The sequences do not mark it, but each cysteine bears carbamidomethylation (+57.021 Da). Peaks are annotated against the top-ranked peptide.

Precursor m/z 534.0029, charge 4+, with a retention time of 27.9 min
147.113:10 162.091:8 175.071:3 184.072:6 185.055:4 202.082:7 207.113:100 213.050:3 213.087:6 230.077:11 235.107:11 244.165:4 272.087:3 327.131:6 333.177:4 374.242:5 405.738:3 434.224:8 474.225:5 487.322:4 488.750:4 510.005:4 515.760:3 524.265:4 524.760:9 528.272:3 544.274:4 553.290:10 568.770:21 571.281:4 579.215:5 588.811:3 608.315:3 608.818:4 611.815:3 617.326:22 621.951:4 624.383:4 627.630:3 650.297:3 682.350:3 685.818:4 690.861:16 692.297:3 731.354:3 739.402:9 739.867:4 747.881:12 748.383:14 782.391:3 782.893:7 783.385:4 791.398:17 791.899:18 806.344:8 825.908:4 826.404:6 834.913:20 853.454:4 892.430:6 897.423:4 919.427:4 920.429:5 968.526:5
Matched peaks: y1 at 147.113, internal SS at 175.071, internal SN-H2O at 184.072, internal SN at 202.082, a2 at 207.113, internal ND at 230.077, b2 at 235.107, y3 at 333.177, y4 at 434.224, y9++ at 553.290, y5 at 571.281, y10++ at 588.811, y11-H2O++ at 608.315, y11-NH3++ at 608.818, y11++ at 617.326, y12-NH3++ at 682.350, y12++ at 690.861, y13++ at 747.881, y13++ iso1 at 748.383, y14-H2O++ at 782.391, y14-NH3++ at 782.893, y14++ at 791.398, y14++ iso1 at 791.899, y15-H2O++ at 825.908, y15-NH3++ at 826.404, y15++ at 834.913, y16++ at 892.430, y8 at 968.526
Top candidate: SFNDSSNFGAHQRIHTGEK picked at isotope +1
Chance of being right: 0.85
Alternative assignments: none
Mods: none | Molecular formula: C90H134N30O31 | Share of listed intensity explained: 66% | Organism: Homo sapiens | Observed mass: 2131.982 Da (M+1 peak) | Stretches of unproven order: S1-F2, Q12-I14, G17-E18

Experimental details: Species: Homo sapiens. Sample details: strain: U2OS; treatment: hydroxyurea; time: 24 h; extract: His10-SUMO-2 conjugate purification (denaturing). Cleavage enzyme: trypsin. Fragmentation type: HCD.